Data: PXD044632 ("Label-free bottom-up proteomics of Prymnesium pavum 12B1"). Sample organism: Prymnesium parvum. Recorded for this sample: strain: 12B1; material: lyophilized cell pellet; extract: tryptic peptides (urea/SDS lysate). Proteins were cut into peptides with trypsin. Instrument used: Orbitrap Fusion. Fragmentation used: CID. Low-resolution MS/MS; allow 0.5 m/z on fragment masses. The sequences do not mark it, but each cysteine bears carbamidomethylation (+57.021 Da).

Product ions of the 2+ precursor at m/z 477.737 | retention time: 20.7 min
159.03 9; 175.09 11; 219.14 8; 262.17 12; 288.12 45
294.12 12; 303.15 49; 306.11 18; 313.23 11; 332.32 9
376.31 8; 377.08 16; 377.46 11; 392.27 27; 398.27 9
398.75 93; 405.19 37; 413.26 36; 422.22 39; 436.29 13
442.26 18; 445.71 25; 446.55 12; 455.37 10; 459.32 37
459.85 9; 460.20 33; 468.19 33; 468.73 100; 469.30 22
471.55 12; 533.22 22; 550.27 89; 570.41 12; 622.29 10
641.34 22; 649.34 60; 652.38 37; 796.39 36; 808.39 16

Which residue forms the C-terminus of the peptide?
It is lysine (K).

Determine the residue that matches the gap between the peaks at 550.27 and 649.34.
Gap of 99.07 observed, consistent with residue mass 99.07 for valine (V).

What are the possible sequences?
{"ASFVQQM[+15.9949]K": "very strong, 99%"}

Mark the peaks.
m/z 159.03: b2
m/z 288.12: b3-H2O
m/z 294.12: y2
m/z 306.11: b3
m/z 398.75: y6²⁺
m/z 405.19: b4
m/z 422.22: y3
m/z 442.26: y7²⁺
m/z 468.73: parent-H2O²⁺
m/z 533.22: b5
m/z 550.27: y4
m/z 649.34: y5
m/z 796.39: y6
m/z 808.39: b7

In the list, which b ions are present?
b2, b3, b4, b5 and b7.